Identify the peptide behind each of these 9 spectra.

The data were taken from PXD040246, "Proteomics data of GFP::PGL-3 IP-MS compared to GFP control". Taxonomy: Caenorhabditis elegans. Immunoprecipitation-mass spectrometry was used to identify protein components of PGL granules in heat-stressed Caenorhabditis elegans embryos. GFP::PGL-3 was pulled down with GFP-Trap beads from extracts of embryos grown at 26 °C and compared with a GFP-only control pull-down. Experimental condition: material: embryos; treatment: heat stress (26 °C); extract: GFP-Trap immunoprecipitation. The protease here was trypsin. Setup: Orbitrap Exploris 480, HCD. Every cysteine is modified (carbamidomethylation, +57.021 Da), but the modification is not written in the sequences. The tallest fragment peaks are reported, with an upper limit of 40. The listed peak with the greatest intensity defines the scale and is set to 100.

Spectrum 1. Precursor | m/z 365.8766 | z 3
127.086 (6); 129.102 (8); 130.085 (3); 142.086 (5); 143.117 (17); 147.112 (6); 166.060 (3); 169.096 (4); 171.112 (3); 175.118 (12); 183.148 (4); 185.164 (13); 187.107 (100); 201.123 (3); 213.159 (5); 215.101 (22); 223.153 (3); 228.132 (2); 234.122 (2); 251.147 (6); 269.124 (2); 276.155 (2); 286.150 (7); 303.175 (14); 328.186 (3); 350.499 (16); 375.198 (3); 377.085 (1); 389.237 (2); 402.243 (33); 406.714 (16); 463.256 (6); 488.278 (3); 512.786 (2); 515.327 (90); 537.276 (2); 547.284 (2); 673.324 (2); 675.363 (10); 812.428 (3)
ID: AVLHATNLEK
Estimated confidence: 99%
Mods: none
Molecular formula: C48H82N14O15
Theoretical neutral mass: 1094.6084 Da
Error: -0.4 ppm
Explained intensity: 18%
Backbone bonds with an ion: 7 of 9
Stretches of unproven order: A5-N7
Fragment matches:
127.086 (6) <none>; 129.102 (8) <y1-H2O>; 130.085 (3) <y1-NH3>; 142.086 (5) <none>; 143.117 (17) <a2>; 147.112 (6) <y1>; 166.060 (3) <none>; 169.096 (4) <none>; 171.112 (3) <b2>; 175.118 (12) <none>; 183.148 (4) <none>; 185.164 (13) <none>; 187.107 (100) <none>; 201.123 (3) <none>; 213.159 (5) <none>; 215.101 (22) <none>; 223.153 (3) <none>; 228.132 (2) <none>; 234.122 (2) <none>; 251.147 (6) <none>; 269.124 (2) <none>; 276.155 (2) <y2>; 286.150 (7) <none>; 303.175 (14) <none>; 328.186 (3) <none>; 350.499 (16) <none>; 375.198 (3) <none>; 377.085 (1) <none>; 389.237 (2) <y3>; 402.243 (33) <none>; 406.714 (16) <y7++>; 463.256 (6) <y8++>; 488.278 (3) <none>; 512.786 (2) <y9++>; 515.327 (90) <none>; 537.276 (2) <none>; 547.284 (2) <none>; 673.324 (2) <none>; 675.363 (10) <y6>; 812.428 (3) <y7>

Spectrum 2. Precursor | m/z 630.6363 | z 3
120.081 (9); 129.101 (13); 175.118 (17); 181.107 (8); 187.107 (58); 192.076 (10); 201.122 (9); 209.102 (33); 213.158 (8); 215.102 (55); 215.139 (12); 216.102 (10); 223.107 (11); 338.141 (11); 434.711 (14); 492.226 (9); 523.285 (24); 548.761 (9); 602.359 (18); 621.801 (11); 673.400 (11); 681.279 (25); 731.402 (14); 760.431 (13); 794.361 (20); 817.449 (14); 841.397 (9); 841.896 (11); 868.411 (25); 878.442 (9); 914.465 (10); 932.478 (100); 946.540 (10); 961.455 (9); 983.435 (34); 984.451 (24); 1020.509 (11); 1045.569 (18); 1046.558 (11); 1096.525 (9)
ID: AHEVDELLDGSEEKYR
Estimated confidence: 90%
Mods: none
Molecular formula: C80H124N22O31
Theoretical neutral mass: 1888.8803 Da
Error: +3.6 ppm
Explained intensity: 32%
Backbone bonds with an ion: 7 of 15
Stretches of unproven order: A1-H2, V4-E6, G10-Y15
Fragment matches:
120.081 (9) <none>; 129.101 (13) <none>; 175.118 (17) <y1>; 181.107 (8) <a2>; 187.107 (58) <none>; 192.076 (10) <none>; 201.122 (9) <none>; 209.102 (33) <b2>; 213.158 (8) <none>; 215.102 (55) <none>; 215.139 (12) <none>; 216.102 (10) <none>; 223.107 (11) <none>; 338.141 (11) <b3>; 434.711 (14) <y7++>; 492.226 (9) <y8++>; 523.285 (24) <none>; 548.761 (9) <y9++>; 602.359 (18) <none>; 621.801 (11) <none>; 673.400 (11) <none>; 681.279 (25) <b6>; 731.402 (14) <none>; 760.431 (13) <none>; 794.361 (20) <b7>; 817.449 (14) <none>; 841.397 (9) <y14++>; 841.896 (11) <y14++ M+1>; 868.411 (25) <y7>; 878.442 (9) <none>; 914.465 (10) <none>; 932.478 (100) <none>; 946.540 (10) <none>; 961.455 (9) <none>; 983.435 (34) <y8>; 984.451 (24) <none>; 1020.509 (11) <none>; 1045.569 (18) <none>; 1046.558 (11) <none>; 1096.525 (9) <y9>

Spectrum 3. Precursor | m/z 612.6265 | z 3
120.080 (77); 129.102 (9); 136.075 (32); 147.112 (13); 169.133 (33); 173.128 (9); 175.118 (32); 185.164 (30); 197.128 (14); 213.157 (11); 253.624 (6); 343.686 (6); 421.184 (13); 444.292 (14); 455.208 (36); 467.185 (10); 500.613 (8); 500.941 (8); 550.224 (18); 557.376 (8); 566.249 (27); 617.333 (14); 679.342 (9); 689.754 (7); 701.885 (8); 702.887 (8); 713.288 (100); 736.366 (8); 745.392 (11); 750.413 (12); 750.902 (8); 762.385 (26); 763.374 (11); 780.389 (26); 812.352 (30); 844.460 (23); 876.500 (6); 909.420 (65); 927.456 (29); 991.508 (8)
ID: AEEHVLTFPVYEMDR
Estimated confidence: 99%
Mods: none
Molecular formula: C82H122N20O26S
Theoretical neutral mass: 1834.8560 Da
Error: +0.9 ppm
Explained intensity: 75%
Backbone bonds with an ion: 10 of 14
Stretches of unproven order: A1-H4, M13-D14
Fragment matches:
120.080 (77) <immonium F>; 129.102 (9) <none>; 136.075 (32) <immonium Y>; 147.112 (13) <none>; 169.133 (33) <internal PV-CO>; 173.128 (9) <none>; 175.118 (32) <y1>; 185.164 (30) <internal VL-CO>; 197.128 (14) <internal PV>; 213.157 (11) <internal VL>; 253.624 (6) <none>; 343.686 (6) <none>; 421.184 (13) <y3>; 444.292 (14) <none>; 455.208 (36) <y7++>; 467.185 (10) <b4>; 500.613 (8) <none>; 500.941 (8) <none>; 550.224 (18) <y4>; 557.376 (8) <none>; 566.249 (27) <b5>; 617.333 (14) <none>; 679.342 (9) <b6>; 689.754 (7) <none>; 701.885 (8) <none>; 702.887 (8) <none>; 713.288 (100) <y5>; 736.366 (8) <none>; 745.392 (11) <none>; 750.413 (12) <none>; 750.902 (8) <none>; 762.385 (26) <b7-H2O>; 763.374 (11) <none>; 780.389 (26) <b7>; 812.352 (30) <y6>; 844.460 (23) <none>; 876.500 (6) <none>; 909.420 (65) <y7>; 927.456 (29) <b8>; 991.508 (8) <none>

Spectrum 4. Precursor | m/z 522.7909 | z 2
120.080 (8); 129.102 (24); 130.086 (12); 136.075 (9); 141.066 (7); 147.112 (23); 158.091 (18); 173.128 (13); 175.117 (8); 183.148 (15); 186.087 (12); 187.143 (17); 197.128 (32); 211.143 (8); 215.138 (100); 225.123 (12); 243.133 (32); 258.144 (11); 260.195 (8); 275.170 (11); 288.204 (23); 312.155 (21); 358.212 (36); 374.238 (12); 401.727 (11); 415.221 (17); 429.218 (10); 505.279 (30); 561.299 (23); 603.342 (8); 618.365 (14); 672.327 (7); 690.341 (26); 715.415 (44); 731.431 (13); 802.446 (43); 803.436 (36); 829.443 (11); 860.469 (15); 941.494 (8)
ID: EISPIMVQK
Estimated confidence: 99%
Mods: none
Molecular formula: C46H81N11O14S
Theoretical neutral mass: 1043.5685 Da
Error: -1.2 ppm
Explained intensity: 60%
Backbone bonds with an ion: 7 of 8
Stretches of unproven order: E1-I2
Fragment matches:
120.080 (8) <none>; 129.102 (24) <y1-H2O>; 130.086 (12) <y1-NH3>; 136.075 (9) <none>; 141.066 (7) <none>; 147.112 (23) <y1>; 158.091 (18) <none>; 173.128 (13) <none>; 175.117 (8) <none>; 183.148 (15) <internal PI-CO>; 186.087 (12) <none>; 187.143 (17) <none>; 197.128 (32) <none>; 211.143 (8) <internal PI>; 215.138 (100) <a2>; 225.123 (12) <b2-H2O>; 243.133 (32) <b2>; 258.144 (11) <y2-NH3>; 260.195 (8) <none>; 275.170 (11) <y2>; 288.204 (23) <none>; 312.155 (21) <b3-H2O>; 358.212 (36) <y6++>; 374.238 (12) <y3>; 401.727 (11) <y7++>; 415.221 (17) <none>; 429.218 (10) <internal SPIM>; 505.279 (30) <y4>; 561.299 (23) <none>; 603.342 (8) <none>; 618.365 (14) <y5>; 672.327 (7) <none>; 690.341 (26) <none>; 715.415 (44) <y6>; 731.431 (13) <none>; 802.446 (43) <y7>; 803.436 (36) <none>; 829.443 (11) <none>; 860.469 (15) <none>; 941.494 (8) <none>

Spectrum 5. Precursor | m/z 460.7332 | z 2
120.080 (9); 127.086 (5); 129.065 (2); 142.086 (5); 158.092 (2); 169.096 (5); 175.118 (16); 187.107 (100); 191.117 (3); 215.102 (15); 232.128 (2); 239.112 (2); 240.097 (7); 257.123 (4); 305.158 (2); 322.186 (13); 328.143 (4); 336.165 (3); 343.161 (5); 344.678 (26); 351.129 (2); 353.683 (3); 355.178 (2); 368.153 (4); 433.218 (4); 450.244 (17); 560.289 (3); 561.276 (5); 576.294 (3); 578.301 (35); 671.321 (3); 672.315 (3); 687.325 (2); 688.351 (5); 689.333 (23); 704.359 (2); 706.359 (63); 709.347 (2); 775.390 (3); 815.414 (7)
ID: DVQQQFR
Estimated confidence: 99%
Mods: none
Molecular formula: C39H61N13O13
Theoretical neutral mass: 919.4512 Da
Error: +0.7 ppm
Explained intensity: 76%
Backbone bonds with an ion: 5 of 6
Stretches of unproven order: D1-V2
Fragment matches:
120.080 (9) <immonium F>; 127.086 (5) <none>; 129.065 (2) <none>; 142.086 (5) <none>; 158.092 (2) <y1-NH3>; 169.096 (5) <none>; 175.118 (16) <y1>; 187.107 (100) <a2>; 191.117 (3) <none>; 215.102 (15) <b2>; 232.128 (2) <none>; 239.112 (2) <none>; 240.097 (7) <none>; 257.123 (4) <internal QQ>; 305.158 (2) <y2-NH3>; 322.186 (13) <y2>; 328.143 (4) <none>; 336.165 (3) <none>; 343.161 (5) <b3>; 344.678 (26) <none>; 351.129 (2) <none>; 353.683 (3) <y5++>; 355.178 (2) <none>; 368.153 (4) <none>; 433.218 (4) <y3-NH3>; 450.244 (17) <y3>; 560.289 (3) <y4-H2O>; 561.276 (5) <y4-NH3>; 576.294 (3) <none>; 578.301 (35) <y4>; 671.321 (3) <none>; 672.315 (3) <none>; 687.325 (2) <none>; 688.351 (5) <none>; 689.333 (23) <y5-NH3>; 704.359 (2) <none>; 706.359 (63) <y5>; 709.347 (2) <none>; 775.390 (3) <none>; 815.414 (7) <none>

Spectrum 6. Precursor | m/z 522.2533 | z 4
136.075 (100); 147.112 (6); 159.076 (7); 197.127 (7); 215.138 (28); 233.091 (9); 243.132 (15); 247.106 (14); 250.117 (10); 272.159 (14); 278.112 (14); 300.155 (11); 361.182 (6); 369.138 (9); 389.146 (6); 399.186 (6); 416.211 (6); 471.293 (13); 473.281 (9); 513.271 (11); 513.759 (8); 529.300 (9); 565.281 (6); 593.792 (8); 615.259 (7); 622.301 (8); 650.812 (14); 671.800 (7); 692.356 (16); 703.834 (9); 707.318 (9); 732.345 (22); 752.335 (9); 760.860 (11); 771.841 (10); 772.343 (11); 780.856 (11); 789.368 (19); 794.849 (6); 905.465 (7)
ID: RGGADNDEEREIAEANALR
Estimated confidence: 90%
Mods: none
Molecular formula: C82H136N30O34
Theoretical neutral mass: 2084.9835 Da
Error: +0.3 ppm
Explained intensity: 10%
Backbone bonds with an ion: 5 of 18
Stretches of unproven order: R1-E11, N16-R19
Fragment matches:
136.075 (100) <none>; 147.112 (6) <none>; 159.076 (7) <none>; 197.127 (7) <none>; 215.138 (28) <none>; 233.091 (9) <none>; 243.132 (15) <none>; 247.106 (14) <none>; 250.117 (10) <none>; 272.159 (14) <none>; 278.112 (14) <none>; 300.155 (11) <none>; 361.182 (6) <none>; 369.138 (9) <none>; 389.146 (6) <none>; 399.186 (6) <none>; 416.211 (6) <none>; 471.293 (13) <none>; 473.281 (9) <y4>; 513.271 (11) <none>; 513.759 (8) <none>; 529.300 (9) <none>; 565.281 (6) <none>; 593.792 (8) <none>; 615.259 (7) <b11++>; 622.301 (8) <none>; 650.812 (14) <none>; 671.800 (7) <b12++>; 692.356 (16) <none>; 703.834 (9) <none>; 707.318 (9) <b13++>; 732.345 (22) <none>; 752.335 (9) <none>; 760.860 (11) <none>; 771.841 (10) <b14++>; 772.343 (11) <b14++ M+1>; 780.856 (11) <none>; 789.368 (19) <none>; 794.849 (6) <none>; 905.465 (7) <none>

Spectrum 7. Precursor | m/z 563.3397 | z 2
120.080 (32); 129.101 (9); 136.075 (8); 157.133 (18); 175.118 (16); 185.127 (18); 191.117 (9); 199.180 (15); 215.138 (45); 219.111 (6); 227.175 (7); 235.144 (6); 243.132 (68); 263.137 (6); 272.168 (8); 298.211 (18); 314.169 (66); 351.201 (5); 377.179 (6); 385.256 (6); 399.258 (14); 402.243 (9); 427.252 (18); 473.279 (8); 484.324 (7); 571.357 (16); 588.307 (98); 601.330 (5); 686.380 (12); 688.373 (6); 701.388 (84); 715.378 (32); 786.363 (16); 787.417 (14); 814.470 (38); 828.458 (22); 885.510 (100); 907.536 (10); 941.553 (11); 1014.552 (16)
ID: LALLNQALNR
Estimated confidence: 99%
Mods: none
Molecular formula: C49H88N16O14
Theoretical neutral mass: 1124.6666 Da
Error: -1.5 ppm
Explained intensity: 17%
Backbone bonds with an ion: 7 of 9
Stretches of unproven order: L1-A2, L8-N9
Fragment matches:
120.080 (32) <none>; 129.101 (9) <none>; 136.075 (8) <none>; 157.133 (18) <a2>; 175.118 (16) <y1>; 185.127 (18) <b2>; 191.117 (9) <none>; 199.180 (15) <none>; 215.138 (45) <none>; 219.111 (6) <none>; 227.175 (7) <none>; 235.144 (6) <none>; 243.132 (68) <none>; 263.137 (6) <none>; 272.168 (8) <none>; 298.211 (18) <b3>; 314.169 (66) <none>; 351.201 (5) <none>; 377.179 (6) <none>; 385.256 (6) <none>; 399.258 (14) <none>; 402.243 (9) <y3>; 427.252 (18) <none>; 473.279 (8) <y4>; 484.324 (7) <none>; 571.357 (16) <none>; 588.307 (98) <none>; 601.330 (5) <y5>; 686.380 (12) <none>; 688.373 (6) <none>; 701.388 (84) <none>; 715.378 (32) <y6>; 786.363 (16) <none>; 787.417 (14) <none>; 814.470 (38) <none>; 828.458 (22) <y7>; 885.510 (100) <none>; 907.536 (10) <none>; 941.553 (11) <y8>; 1014.552 (16) <none>

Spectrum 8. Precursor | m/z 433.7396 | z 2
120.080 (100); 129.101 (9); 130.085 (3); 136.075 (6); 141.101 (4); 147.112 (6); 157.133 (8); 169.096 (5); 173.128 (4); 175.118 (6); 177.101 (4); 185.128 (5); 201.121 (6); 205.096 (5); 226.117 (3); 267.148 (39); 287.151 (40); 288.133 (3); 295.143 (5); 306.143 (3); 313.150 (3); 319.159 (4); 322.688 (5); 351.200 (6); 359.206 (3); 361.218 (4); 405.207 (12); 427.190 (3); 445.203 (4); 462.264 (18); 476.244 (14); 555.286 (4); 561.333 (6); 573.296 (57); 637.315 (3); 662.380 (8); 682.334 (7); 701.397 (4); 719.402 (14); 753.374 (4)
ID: FGTVTSVR
Estimated confidence: 99%
Mods: none
Molecular formula: C38H63N11O12
Theoretical neutral mass: 865.4658 Da
Error: -1.3 ppm
Explained intensity: 46%
Backbone bonds with an ion: 6 of 7
Stretches of unproven order: S6-V7
Fragment matches:
120.080 (100) <immonium F>; 129.101 (9) <none>; 130.085 (3) <none>; 136.075 (6) <none>; 141.101 (4) <none>; 147.112 (6) <none>; 157.133 (8) <none>; 169.096 (5) <none>; 173.128 (4) <internal TV-CO>; 175.118 (6) <y1>; 177.101 (4) <a2>; 185.128 (5) <none>; 201.121 (6) <internal TV>; 205.096 (5) <b2>; 226.117 (3) <none>; 267.148 (39) <none>; 287.151 (40) <none>; 288.133 (3) <b3-H2O>; 295.143 (5) <none>; 306.143 (3) <b3>; 313.150 (3) <none>; 319.159 (4) <none>; 322.688 (5) <y6-H2O++>; 351.200 (6) <y7-H2O++>; 359.206 (3) <none>; 361.218 (4) <y3>; 405.207 (12) <b4>; 427.190 (3) <none>; 445.203 (4) <none>; 462.264 (18) <y4>; 476.244 (14) <none>; 555.286 (4) <none>; 561.333 (6) <y5>; 573.296 (57) <none>; 637.315 (3) <none>; 662.380 (8) <y6>; 682.334 (7) <none>; 701.397 (4) <y7-H2O>; 719.402 (14) <y7>; 753.374 (4) <none>

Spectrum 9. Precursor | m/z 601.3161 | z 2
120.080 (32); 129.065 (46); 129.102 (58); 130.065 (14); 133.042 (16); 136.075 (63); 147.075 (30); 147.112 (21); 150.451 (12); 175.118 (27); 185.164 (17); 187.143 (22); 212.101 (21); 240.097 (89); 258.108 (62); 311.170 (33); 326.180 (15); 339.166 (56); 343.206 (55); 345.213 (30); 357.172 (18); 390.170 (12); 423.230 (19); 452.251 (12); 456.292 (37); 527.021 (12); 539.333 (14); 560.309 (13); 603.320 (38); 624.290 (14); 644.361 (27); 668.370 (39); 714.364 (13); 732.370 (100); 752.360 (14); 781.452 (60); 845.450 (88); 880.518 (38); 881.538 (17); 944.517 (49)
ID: EQVLEM[Oxidation]LPAR
Estimated confidence: 99%
Mods: oxidation on M6
Molecular formula: C51H88N14O17S
Theoretical neutral mass: 1200.6173 Da
Error: +0.3 ppm
Explained intensity: 61%
Backbone bonds with an ion: 7 of 9
Stretches of unproven order: E1-Q2, P8-A9
Fragment matches:
120.080 (32) <none>; 129.065 (46) <none>; 129.102 (58) <none>; 130.065 (14) <none>; 133.042 (16) <none>; 136.075 (63) <none>; 147.075 (30) <none>; 147.112 (21) <none>; 150.451 (12) <none>; 175.118 (27) <y1>; 185.164 (17) <none>; 187.143 (22) <none>; 212.101 (21) <none>; 240.097 (89) <b2-H2O>; 258.108 (62) <b2>; 311.170 (33) <none>; 326.180 (15) <y3-NH3>; 339.166 (56) <b3-H2O>; 343.206 (55) <y3>; 345.213 (30) <none>; 357.172 (18) <b3>; 390.170 (12) <internal LEM[Oxidation]>; 423.230 (19) <y7++>; 452.251 (12) <b4-H2O>; 456.292 (37) <y4>; 527.021 (12) <none>; 539.333 (14) <none>; 560.309 (13) <none>; 603.320 (38) <y5>; 624.290 (14) <none>; 644.361 (27) <none>; 668.370 (39) <y6-CH4SO>; 714.364 (13) <y6-H2O>; 732.370 (100) <y6>; 752.360 (14) <none>; 781.452 (60) <y7-CH4SO>; 845.450 (88) <y7>; 880.518 (38) <y8-CH4SO>; 881.538 (17) <none>; 944.517 (49) <y8>